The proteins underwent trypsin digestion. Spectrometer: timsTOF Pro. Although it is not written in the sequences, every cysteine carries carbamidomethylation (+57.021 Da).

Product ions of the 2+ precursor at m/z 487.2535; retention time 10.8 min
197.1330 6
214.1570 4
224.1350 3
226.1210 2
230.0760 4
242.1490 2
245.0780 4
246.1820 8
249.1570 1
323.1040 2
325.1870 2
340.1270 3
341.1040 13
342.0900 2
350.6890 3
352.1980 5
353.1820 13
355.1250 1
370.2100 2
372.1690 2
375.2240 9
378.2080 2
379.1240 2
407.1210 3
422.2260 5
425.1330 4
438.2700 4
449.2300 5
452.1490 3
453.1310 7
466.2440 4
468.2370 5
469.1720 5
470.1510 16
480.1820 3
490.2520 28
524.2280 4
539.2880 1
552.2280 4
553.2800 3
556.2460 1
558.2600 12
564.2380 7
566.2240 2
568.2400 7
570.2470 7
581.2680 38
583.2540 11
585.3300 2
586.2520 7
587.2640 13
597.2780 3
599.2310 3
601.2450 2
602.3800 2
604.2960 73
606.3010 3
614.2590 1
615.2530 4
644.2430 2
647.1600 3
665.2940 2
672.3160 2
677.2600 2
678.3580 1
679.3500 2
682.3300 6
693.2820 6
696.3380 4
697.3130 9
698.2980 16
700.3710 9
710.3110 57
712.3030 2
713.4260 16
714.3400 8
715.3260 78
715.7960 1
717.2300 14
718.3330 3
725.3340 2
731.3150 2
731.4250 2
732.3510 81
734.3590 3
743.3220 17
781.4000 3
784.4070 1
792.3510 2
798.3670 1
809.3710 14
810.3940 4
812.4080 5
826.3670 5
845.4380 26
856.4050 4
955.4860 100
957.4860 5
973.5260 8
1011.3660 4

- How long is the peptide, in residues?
  8 amino acid residues.

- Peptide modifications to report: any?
  No.

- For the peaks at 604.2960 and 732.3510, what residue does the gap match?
  The residue matching the gap of 128.0550 is glutamine (Q), residue mass 128.0586.

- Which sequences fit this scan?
  QLQNDEVK
Confidence: confident, 99%

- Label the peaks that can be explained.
  a2 at 214.1570, int. ND at 230.0760, b2 at 242.1490, int. DE at 245.0780, y2 at 246.1820, b3-H2O at 352.1980, b3-NH3 at 353.1820, b3 at 370.2100, y3 at 375.2240, b4-H2O at 466.2440, y4 at 490.2520, b5-H2O at 581.2680, y5-NH3 at 587.2640, y5 at 604.2960, b6-H2O at 710.3110, y6-H2O at 714.3400, y6-NH3 at 715.3260, y6 at 732.3510, b7-H2O at 809.3710, y7 at 845.4380

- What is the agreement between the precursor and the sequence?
  Theory gives m/z 487.2511; the error is then +4.9 ppm.